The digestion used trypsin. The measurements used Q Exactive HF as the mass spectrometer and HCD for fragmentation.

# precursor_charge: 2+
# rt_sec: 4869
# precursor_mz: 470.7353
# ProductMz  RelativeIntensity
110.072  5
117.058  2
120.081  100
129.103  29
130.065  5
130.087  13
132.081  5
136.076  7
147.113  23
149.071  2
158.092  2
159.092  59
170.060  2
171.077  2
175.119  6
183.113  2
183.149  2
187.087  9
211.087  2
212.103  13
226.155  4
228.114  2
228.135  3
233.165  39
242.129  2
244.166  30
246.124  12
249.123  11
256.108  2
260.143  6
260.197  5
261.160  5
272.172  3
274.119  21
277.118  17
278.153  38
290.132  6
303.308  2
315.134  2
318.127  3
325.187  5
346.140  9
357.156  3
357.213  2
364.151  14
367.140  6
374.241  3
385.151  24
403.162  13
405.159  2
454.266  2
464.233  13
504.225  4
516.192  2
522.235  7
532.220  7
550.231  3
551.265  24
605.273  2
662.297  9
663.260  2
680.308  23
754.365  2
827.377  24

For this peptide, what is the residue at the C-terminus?
The residue is lysine (K).

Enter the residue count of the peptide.
7 residues in total.

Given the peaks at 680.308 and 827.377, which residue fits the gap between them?
Taking the difference yields 147.069, in agreement with phenylalanine (F), residue mass 147.068.

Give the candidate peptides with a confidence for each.
IFESWMK
Certainty: 0.99

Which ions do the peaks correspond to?
120.081 = Imm-F, 129.103 = y1-H2O, 130.087 = y1-NH3, 147.113 = y1, 159.092 = Imm-W, 233.165 = a2, 246.124 = int(SW-CO), 249.123 = int(FE-CO), 256.108 = int(SW-H2O), 260.143 = y2-H2O, 261.160 = b2, 274.119 = int(SW), 277.118 = int(FE), 278.153 = y2, 290.132 = int(WM-CO), 318.127 = int(WM), 346.140 = int(FES-H2O), 364.151 = int(FES), 385.151 = int(ESW-H2O), 403.162 = int(ESW), 405.159 = int(SWM), 464.233 = y3, 550.231 = int(FESW), 551.265 = y4, 662.297 = y5-H2O, 680.308 = y5, 827.377 = y6

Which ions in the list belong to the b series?
b2.